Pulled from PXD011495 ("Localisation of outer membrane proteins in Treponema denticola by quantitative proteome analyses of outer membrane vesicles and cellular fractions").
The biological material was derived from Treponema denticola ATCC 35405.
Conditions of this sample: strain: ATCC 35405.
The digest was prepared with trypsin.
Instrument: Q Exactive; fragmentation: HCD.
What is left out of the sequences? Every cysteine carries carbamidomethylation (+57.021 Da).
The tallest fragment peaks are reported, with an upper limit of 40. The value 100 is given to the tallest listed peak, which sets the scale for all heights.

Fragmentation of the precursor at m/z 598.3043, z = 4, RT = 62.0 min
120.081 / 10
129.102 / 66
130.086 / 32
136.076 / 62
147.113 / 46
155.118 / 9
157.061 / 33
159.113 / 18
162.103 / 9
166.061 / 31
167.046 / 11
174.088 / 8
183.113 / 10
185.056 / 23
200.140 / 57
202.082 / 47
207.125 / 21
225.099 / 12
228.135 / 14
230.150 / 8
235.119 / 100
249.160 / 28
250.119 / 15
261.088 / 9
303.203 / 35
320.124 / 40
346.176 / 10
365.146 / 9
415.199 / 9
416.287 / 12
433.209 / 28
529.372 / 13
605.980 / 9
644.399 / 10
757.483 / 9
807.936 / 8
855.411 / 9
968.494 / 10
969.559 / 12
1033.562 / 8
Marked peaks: 147.113 (y1), 303.203 (y3), 416.287 (y4), 529.372 (y5), 644.399 (y6), 757.483 (y7), 1033.562 (y9), 605.980 (y16³⁺), 202.082 (b2), 365.146 (b3), 129.102 (y1-H2O), 130.086 (y1-NH3), 969.559 (y9-CH4SO), 185.056 (b2-NH3), 174.088 (a2), 136.076 (Imm-Y)
Peptide call: SNYIPHSAEETKEM[Oxidation]LDLIGVK
Match confidence: 99%
Close rivals: n/a
Mods: oxidation on M14; Chemical formula: C104H168N26O36S; Monoisotopic mass: 2389.1835 Da; Precursor error: +1.9 ppm; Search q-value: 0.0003; Organism: Treponema denticola; Precursor neutral mass: 2389.188 Da; Residues the ladder does not order: S1-N2, I4-P5, H6-K12, E13-M14, G19-V20